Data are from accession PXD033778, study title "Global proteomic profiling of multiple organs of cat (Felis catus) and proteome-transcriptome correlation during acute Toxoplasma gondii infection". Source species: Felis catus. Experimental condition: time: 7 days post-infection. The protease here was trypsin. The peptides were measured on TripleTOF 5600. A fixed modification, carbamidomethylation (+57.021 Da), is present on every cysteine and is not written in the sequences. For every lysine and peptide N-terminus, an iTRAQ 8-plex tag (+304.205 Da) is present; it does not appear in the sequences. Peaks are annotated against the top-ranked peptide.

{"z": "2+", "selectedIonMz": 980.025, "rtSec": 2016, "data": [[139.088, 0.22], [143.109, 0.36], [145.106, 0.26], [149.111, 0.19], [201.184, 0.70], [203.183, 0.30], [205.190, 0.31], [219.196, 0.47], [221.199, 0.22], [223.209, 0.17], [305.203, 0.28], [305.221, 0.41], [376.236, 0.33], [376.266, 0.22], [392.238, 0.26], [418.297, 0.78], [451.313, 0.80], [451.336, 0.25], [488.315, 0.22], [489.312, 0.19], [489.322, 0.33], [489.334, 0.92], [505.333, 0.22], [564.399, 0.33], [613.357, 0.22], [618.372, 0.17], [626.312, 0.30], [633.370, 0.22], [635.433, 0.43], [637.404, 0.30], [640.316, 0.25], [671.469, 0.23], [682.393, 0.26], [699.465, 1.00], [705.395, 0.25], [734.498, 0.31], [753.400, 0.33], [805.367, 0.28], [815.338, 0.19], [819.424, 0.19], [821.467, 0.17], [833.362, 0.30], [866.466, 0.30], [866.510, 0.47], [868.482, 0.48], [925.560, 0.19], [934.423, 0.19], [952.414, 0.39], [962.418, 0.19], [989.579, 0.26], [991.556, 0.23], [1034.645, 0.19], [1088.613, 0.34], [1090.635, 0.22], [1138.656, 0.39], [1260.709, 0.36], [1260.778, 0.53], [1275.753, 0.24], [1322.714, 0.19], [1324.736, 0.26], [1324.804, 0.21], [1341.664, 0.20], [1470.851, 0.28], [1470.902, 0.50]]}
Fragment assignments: 451.313 y1; 489.334 b2; 618.372 b3; 637.404 y2; 705.395 b4; 1341.664 y9
ID: ALESGDMNTVWK
Conf.: 90%
PTMs: only the fixed ones
Share of listed intensity explained: 13%
Measured neutral mass: 1958.035 Da
Order not shown by the fragments: A1-L2, G5-V10